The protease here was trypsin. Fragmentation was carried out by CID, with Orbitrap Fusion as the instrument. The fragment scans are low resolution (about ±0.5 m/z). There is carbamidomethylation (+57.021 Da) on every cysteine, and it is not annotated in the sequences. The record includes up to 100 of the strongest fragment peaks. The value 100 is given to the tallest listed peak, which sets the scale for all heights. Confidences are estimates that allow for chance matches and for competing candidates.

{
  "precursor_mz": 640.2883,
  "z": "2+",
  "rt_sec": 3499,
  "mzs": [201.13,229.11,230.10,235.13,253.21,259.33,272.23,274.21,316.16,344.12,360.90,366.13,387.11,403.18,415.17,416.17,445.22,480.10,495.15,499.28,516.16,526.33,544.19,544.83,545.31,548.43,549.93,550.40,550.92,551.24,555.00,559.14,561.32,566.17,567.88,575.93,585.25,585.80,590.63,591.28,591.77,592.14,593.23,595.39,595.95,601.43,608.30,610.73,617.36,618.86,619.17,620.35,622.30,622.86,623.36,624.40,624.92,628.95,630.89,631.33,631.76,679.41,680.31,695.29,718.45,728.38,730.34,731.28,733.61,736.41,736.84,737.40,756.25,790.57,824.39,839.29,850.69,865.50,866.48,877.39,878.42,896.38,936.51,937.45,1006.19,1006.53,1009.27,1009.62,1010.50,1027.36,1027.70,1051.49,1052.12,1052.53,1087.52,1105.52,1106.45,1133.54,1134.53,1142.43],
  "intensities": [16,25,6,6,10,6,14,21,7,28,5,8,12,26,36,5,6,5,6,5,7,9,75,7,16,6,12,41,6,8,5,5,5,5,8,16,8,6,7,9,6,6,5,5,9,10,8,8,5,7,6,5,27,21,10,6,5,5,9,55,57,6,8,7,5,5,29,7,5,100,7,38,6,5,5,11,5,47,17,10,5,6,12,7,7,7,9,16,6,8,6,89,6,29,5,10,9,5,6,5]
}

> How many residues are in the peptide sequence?
It has 11 residues.

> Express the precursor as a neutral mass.
Neutral mass: 1278.562 Da; formula: (m/z − 1.00728) × 2.

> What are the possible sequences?
VEDAEGEFEVR
Match confidence: confident

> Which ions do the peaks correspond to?
274.21 is y2, 403.18 is y3, 550.40 is y4, 679.41 is y5, 736.41 is y6, 865.50 is y7, 936.51 is y8, 1051.49 is y9, 229.11 is b2, 344.12 is b3, 415.17 is b4, 544.19 is b5, 730.34 is b7, 877.39 is b8, 1006.53 is b9, 1105.52 is b10, 718.45 is y6-18, 1087.52 is b10-18, 201.13 is a2, 316.16 is a3, 526.33 is y9(2+) or b5-18, 631.33 is p-18(2+), 416.17 is b4+i, 731.28 is b7+i, 866.48 is y7+i, 878.42 is b8+i, 937.45 is y8+i, 1106.45 is b10+i

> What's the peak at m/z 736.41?
m/z 736.41 is due to y6, that is, the last 6 residues (GEFEVR), charge 1+.